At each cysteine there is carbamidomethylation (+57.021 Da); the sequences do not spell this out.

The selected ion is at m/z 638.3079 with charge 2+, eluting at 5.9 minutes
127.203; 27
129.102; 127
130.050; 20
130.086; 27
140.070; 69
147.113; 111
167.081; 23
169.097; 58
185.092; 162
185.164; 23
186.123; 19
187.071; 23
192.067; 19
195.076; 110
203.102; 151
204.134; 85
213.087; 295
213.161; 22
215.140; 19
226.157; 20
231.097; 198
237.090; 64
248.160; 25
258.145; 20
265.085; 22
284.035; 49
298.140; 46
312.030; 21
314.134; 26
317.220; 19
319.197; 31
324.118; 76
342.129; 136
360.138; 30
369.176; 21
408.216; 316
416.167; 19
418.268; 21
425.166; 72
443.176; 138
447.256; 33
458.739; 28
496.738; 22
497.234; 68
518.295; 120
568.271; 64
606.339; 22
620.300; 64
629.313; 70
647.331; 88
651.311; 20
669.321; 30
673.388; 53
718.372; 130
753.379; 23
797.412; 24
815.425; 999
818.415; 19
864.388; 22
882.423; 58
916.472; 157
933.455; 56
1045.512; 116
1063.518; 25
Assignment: ETETPAEAQATK 99%
PTMs: none
Molecular formula: C52H86N14O23
Theoretical neutral mass: 1274.5990 Da
Share of listed intensity explained: 70%
Bonds covered: 10 of 11
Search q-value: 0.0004
Precursor neutral mass: 1274.601 Da
Specificity: one end was not made by the enzyme
Fragment ions:
m/z 129.102: y1-H2O+
m/z 130.086: y1-NH3+
m/z 147.113: y1+
m/z 169.097: int. PA
m/z 203.102: a2+
m/z 213.087: b2-H2O+
m/z 231.097: b2+
m/z 248.160: y2+
m/z 298.140: int. PAE
m/z 319.197: y3+
m/z 342.129: b3-H2O+
m/z 360.138: b3+
m/z 369.176: int. PAEA
m/z 408.216: y8++
m/z 443.176: b4-H2O+
m/z 447.256: y4+
m/z 458.739: y9++
m/z 497.234: int. PAEAQ
m/z 518.295: y5+
m/z 568.271: int. PAEAQA
m/z 647.331: y6+
m/z 718.372: y7+
m/z 797.412: y8-H2O+
m/z 815.425: y8+
m/z 916.472: y9+
m/z 1045.512: y10+

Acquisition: Peptides were produced with trypsin as the protease. Fragmentation was carried out by HCD.